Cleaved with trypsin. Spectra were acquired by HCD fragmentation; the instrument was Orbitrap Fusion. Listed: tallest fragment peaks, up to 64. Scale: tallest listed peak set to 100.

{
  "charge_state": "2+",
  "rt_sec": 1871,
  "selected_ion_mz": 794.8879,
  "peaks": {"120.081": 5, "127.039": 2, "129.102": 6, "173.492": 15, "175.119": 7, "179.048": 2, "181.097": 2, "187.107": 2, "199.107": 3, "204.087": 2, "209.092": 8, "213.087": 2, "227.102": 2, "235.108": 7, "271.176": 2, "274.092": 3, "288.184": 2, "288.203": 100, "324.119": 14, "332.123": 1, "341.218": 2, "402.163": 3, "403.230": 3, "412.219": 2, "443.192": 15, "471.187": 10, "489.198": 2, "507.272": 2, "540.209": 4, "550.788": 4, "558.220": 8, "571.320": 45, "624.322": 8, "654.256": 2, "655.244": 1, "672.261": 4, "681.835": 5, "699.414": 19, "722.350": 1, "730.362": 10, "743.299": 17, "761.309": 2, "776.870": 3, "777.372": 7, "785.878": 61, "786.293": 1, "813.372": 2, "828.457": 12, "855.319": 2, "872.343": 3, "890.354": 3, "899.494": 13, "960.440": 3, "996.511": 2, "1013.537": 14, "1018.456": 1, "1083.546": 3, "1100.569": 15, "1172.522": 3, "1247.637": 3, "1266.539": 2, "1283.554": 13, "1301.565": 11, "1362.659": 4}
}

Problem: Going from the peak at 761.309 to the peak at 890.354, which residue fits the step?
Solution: The gap equals 129.045 and corresponds to glutamate (E), which has a residue mass of 129.043.

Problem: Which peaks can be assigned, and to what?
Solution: y1 +R at 175.12; y2 +I at 288.20; y3 +D at 403.23; y5 +PA at 571.32; y6 +K at 699.41; y7 +E at 828.46; y8 +A at 899.49; y9 +N at 1013.54; y9++ at 507.27; y10 +S at 1100.57; y10++ at 550.79; y11 +F at 1247.64; y11++ at 624.32; y12 +D at 1362.66; y12++ at 681.84; y13++ +P at 730.36; b2 +EP at 227.10; b4 +DF at 489.20; b7 +SNA at 761.31; b8 +E at 890.35; b9 +K at 1018.46; b12 +PAD at 1301.57; y2-NH3 at 271.18; y9-NH3 at 996.51; y10-NH3 at 1083.55; b2-H2O at 209.09; b3-H2O at 324.12; b4-H2O at 471.19; b5-H2O at 558.22; b6-H2O at 672.26; b7-H2O at 743.30; b8-H2O at 872.34; b12-H2O at 1283.55; a2 at 199.11; precursor-H2O++ at 785.88; PD internal at 213.09; FS internal at 235.11; SNAE internal at 402.16; KPAD internal at 412.22; imm. F at 120.08

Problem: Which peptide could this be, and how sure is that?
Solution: EPDFSNAEKPADIR (prob. 0.99)

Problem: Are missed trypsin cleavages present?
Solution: Count: 0.

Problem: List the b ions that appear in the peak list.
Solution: b2, b4, b7, b8, b9 and b12.